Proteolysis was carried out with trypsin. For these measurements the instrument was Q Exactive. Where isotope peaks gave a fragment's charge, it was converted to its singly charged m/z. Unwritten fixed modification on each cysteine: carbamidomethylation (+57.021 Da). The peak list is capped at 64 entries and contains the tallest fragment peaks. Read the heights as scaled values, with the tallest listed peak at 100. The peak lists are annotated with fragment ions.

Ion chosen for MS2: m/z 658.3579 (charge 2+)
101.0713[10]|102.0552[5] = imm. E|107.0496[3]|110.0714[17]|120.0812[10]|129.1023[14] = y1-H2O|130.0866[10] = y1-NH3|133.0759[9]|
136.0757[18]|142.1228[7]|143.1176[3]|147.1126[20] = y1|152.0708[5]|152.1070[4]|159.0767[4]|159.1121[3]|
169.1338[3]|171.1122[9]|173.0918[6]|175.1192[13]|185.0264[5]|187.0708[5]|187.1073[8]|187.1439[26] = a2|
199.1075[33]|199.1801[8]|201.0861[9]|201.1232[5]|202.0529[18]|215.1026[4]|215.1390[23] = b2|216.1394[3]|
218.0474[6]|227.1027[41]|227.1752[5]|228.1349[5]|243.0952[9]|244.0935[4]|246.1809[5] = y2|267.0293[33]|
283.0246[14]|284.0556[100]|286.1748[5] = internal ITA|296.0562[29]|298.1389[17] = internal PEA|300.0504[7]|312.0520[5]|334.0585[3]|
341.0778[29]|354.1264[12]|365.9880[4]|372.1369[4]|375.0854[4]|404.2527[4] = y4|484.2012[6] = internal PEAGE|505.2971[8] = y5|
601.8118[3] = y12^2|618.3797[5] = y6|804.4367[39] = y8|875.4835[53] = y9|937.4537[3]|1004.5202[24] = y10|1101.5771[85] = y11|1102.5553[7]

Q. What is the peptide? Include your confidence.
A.
- LTPEAGEITASVK | 99%

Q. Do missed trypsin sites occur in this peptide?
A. No.

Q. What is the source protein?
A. Protein RUFY3 isoform X1 (rufy3, A0AC58JIY8), residues 191 to 203.